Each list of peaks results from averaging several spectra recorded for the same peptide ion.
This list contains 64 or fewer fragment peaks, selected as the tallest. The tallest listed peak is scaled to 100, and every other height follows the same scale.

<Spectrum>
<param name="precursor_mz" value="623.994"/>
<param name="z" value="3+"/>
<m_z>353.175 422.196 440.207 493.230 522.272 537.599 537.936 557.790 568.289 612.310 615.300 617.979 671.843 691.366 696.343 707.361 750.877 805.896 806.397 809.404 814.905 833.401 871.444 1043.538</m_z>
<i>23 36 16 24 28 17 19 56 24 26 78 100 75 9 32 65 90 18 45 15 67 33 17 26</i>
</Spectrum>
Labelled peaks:
568.289 → y4
696.343 → y5 +Q
833.401 → y6 +H
1043.538 → y8 +PL
522.272 → y8^2
557.790 → y9^2 +A
615.300 → y10^2 +D
671.843 → y11^2 +I
707.361 → y12^2 +A
750.877 → y13^2 +S
814.905 → y14^2 +Q
871.444 → y15^2 +I
805.896 → y14-H2O^2
806.397 → y14-NH3^2
353.175 → b3-NH3
440.207 → b4-NH3
809.404 → b8-H2O
617.979 → parent-H2O^3
Proposed sequence: QIQSAIDAPLHQHQQR (99%)
Modifications: none | Elemental formula: C79H128N28O25 | Backbone bonds with an ion: 11 of 15 | Order taken from the database: P9-L10, H13-R16

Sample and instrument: The sample derives from Zea mays. Fragmentation = CID.